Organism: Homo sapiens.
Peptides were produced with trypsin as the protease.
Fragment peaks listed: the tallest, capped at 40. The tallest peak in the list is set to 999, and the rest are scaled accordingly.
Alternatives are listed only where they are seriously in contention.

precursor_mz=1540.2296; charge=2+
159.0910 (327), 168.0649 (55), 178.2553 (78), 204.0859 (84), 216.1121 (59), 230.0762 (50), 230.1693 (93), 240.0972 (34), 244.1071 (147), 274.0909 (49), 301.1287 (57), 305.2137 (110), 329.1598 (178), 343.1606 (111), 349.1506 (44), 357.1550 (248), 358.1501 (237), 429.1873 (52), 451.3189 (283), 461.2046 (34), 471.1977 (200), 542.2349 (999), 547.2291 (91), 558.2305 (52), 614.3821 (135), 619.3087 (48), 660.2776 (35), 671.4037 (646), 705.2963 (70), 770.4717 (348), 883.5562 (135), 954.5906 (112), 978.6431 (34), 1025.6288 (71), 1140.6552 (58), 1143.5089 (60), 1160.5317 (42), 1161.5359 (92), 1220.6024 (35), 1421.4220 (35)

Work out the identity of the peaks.
- y1, 451.3189
- y2, 614.3821
- y3, 671.4037
- y4, 770.4717
- y5, 883.5562
- y6, 954.5906
- y7, 1025.6288
- y8, 1140.6552
- b3, 357.1550
- b4, 471.1977
- b5, 542.2349
- b6, 705.2963
- b10, 1160.5317
- b10-NH3, 1143.5089
- a3, 329.1598
- internal GW-CO, 216.1121
- internal DN, 230.0762
- internal GW, 244.1071
- internal WN, 301.1287
- internal IDN, 343.1606
- internal NAY, 349.1506
- internal GWN, 358.1501
- internal GWNA, 429.1873
- immonium W, 159.0910
- tag ion, 305.2137

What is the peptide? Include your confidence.
1) (ac)-AGWNAYIDNLM(ox)ADGTC(cam)QDAAIVGYK(tmtpro) (prob. 99%)

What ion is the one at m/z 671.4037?
The peak at m/z 671.4037 belongs to y3, i.e. the last 3 residues (GYK), charge 1+.

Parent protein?
Profilin-1 (PFN1, P07737), residues 2 to 26.

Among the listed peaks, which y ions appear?
y1, y2, y3, y4, y5, y6, y7 and y8.